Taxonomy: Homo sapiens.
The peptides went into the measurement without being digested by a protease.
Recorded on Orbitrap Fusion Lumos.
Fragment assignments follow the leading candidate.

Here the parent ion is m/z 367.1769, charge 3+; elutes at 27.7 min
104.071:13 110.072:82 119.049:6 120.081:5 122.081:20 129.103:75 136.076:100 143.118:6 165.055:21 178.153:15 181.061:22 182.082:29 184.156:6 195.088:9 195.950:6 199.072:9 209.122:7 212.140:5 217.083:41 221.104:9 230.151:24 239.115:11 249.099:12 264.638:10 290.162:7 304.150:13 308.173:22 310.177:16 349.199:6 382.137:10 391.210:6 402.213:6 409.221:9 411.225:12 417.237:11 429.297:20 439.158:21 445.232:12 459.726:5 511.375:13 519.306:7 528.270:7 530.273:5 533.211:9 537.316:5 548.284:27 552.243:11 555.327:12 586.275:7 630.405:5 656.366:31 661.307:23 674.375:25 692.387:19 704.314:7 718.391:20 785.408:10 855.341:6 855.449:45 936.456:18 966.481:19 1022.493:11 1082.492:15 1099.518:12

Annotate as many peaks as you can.
y1: 182.082
y2: 310.177
y3: 411.225
y4: 548.284
y6: 718.391
y7: 855.449
b3: 382.137
b4: 439.158
b5: 552.243
b8^2+: 459.726
y4-H2O: 530.273
y8-H2O: 966.481
a2: 217.083
precursor: 1099.518
int(HG): 195.088
int(TK-H2O): 212.140
int(HT-H2O): 221.104
int(TK): 230.151
int(HT): 239.115
int(HGL): 308.173
int(GLHT): 409.221
int(HGLH): 445.232
imm H: 110.072
imm Y: 136.076

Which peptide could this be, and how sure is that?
{"DEHGLHTKY": "99%"}

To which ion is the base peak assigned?
The ion observed at m/z 136.076 is imm Y. It represents the immonium ion of tyrosine.

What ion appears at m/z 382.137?
Assignment for m/z 382.137: b3, i.e. the first 3 residues (DEH), charge 1+.

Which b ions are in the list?
b3, b4, b5 and b8.